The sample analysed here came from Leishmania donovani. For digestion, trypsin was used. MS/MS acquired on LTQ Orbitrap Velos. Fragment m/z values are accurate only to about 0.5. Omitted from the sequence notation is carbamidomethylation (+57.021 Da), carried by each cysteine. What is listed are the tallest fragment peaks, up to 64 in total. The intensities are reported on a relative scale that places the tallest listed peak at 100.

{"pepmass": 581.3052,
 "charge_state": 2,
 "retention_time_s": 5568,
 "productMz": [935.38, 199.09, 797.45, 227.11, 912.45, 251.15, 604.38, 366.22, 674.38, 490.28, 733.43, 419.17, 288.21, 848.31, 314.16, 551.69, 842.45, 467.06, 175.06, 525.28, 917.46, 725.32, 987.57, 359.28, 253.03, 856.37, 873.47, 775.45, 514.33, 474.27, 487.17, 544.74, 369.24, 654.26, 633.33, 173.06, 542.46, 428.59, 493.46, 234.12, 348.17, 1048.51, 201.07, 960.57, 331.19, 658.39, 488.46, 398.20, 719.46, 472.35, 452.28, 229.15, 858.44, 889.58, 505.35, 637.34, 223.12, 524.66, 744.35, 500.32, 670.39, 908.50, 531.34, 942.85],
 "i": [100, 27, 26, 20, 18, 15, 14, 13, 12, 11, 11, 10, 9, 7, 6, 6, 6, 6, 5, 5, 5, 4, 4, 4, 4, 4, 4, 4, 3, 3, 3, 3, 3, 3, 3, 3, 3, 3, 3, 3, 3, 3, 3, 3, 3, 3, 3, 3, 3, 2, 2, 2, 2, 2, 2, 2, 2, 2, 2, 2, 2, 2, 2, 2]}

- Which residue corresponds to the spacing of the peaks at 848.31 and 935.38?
  For a gap of 87.07, the match is serine (S), with residue mass 87.03.

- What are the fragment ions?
  175.06,y(1) +R
288.21,y(2) +L
419.17,y(3) +M
490.28,y(4) +A
604.38,y(5) +N
733.43,y(6) +E
848.31,y(7) +D
935.38,y(8) +S
1048.51,y(9) +L
227.11,b(2) +LL
314.16,b(3) +S
987.57,b(9)
917.46,y(8)-18
654.26,b(6)-18
725.32,b(7)-18
856.37,b(8)-18
199.09,a(2)

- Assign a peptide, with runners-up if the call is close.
  LLSDENAMLR - secure, 99%

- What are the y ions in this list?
  y1, y2, y3, y4, y5, y6, y7, y8 and y9.

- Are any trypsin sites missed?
  None were missed.

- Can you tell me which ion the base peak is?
  What appears at m/z 935.38 is y(8), namely the last 8 residues (SDENAMLR), charge 1+.

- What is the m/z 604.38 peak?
  Peak at m/z 604.38, assigned y(5): the last 5 residues (NAMLR), charge 1+.